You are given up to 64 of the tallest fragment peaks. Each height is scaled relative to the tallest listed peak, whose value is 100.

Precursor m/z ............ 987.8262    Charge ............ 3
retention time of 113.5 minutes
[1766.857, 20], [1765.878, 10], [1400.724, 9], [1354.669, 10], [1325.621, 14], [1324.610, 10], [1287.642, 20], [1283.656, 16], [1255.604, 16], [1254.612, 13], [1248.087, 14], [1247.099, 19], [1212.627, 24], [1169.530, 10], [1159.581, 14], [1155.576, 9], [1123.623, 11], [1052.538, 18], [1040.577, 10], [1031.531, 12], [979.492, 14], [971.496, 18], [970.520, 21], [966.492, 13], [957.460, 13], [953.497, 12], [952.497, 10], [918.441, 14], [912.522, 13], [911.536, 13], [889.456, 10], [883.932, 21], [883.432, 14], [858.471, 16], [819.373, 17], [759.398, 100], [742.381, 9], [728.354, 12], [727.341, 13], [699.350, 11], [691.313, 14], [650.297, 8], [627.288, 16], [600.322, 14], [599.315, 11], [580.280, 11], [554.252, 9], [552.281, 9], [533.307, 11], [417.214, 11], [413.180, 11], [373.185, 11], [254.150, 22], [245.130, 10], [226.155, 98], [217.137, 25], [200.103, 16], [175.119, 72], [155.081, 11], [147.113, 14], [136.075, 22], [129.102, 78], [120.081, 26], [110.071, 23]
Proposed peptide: MLPKPGVYYFPWEVSDGHVPEGSTLR
Confidence: 90%
Lower-ranked matches: nothing close
Molecular formula: C138H201N33O38S | Calculated monoisotopic mass: 2960.4531 Da | Precursor error: +1.2 ppm | Share of listed intensity explained: 37% | Taxon: Mus musculus | Observed mass: 2960.457 Da
Peak assignments:
[1766.857, 20] <unassigned>, [1765.878, 10] <y16>, [1400.724, 9] <unassigned>, [1354.669, 10] <unassigned>, [1325.621, 14] <unassigned>, [1324.610, 10] <unassigned>, [1287.642, 20] <unassigned>, [1283.656, 16] <unassigned>, [1255.604, 16] <unassigned>, [1254.612, 13] <y12>, [1248.087, 14] <unassigned>, [1247.099, 19] <unassigned>, [1212.627, 24] <unassigned>, [1169.530, 10] <unassigned>, [1159.581, 14] <unassigned>, [1155.576, 9] <unassigned>, [1123.623, 11] <unassigned>, [1052.538, 18] <y10>, [1040.577, 10] <unassigned>, [1031.531, 12] <b9-H2O>, [979.492, 14] <unassigned>, [971.496, 18] <unassigned>, [970.520, 21] <unassigned>, [966.492, 13] <unassigned>, [957.460, 13] <unassigned>, [953.497, 12] <unassigned>, [952.497, 10] <unassigned>, [918.441, 14] <unassigned>, [912.522, 13] <unassigned>, [911.536, 13] <unassigned>, [889.456, 10] <unassigned>, [883.932, 21] <y16 2+ isotope>, [883.432, 14] <y16 2+>, [858.471, 16] <y8>, [819.373, 17] <unassigned>, [759.398, 100] <y7>, [742.381, 9] <y7-NH3>, [728.354, 12] <unassigned>, [727.341, 13] <unassigned>, [699.350, 11] <unassigned>, [691.313, 14] <unassigned>, [650.297, 8] <unassigned>, [627.288, 16] <unassigned>, [600.322, 14] <unassigned>, [599.315, 11] <unassigned>, [580.280, 11] <internal-PGVYY>, [554.252, 9] <unassigned>, [552.281, 9] <unassigned>, [533.307, 11] <y5>, [417.214, 11] <internal-PGVY>, [413.180, 11] <unassigned>, [373.185, 11] <unassigned>, [254.150, 22] <internal-PGV>, [245.130, 10] <b2>, [226.155, 98] <unassigned>, [217.137, 25] <a2>, [200.103, 16] <unassigned>, [175.119, 72] <y1>, [155.081, 11] <unassigned>, [147.113, 14] <unassigned>, [136.075, 22] <Y immonium>, [129.102, 78] <unassigned>, [120.081, 26] <F immonium>, [110.071, 23] <H immonium>

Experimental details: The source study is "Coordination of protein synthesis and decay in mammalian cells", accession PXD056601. This one is from Mus musculus. Enzyme: trypsin. Run on Orbitrap Exploris 480, fragmented with HCD.